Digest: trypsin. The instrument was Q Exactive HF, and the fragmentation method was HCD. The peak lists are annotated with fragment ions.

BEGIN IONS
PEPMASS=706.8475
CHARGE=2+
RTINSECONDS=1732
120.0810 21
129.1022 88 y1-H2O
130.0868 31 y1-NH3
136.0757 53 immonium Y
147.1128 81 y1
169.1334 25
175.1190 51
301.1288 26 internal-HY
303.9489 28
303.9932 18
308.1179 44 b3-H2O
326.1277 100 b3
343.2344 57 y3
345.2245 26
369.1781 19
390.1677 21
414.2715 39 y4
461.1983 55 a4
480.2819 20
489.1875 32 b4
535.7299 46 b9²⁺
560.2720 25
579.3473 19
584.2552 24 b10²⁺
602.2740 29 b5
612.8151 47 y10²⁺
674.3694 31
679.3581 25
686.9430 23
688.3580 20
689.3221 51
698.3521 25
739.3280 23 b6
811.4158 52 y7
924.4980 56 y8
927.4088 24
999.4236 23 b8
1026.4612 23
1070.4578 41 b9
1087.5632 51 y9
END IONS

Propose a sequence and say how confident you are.
GMHYLHMEAPVK (99%)

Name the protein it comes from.
Mitogen-activated protein kinase kinase kinase 20 (MAP3K20, Q9NYL2), residues 117 to 128.

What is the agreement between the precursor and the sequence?
Calc. m/z 706.8443, error +4.5 ppm.

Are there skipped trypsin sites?
Missed cleavages: none.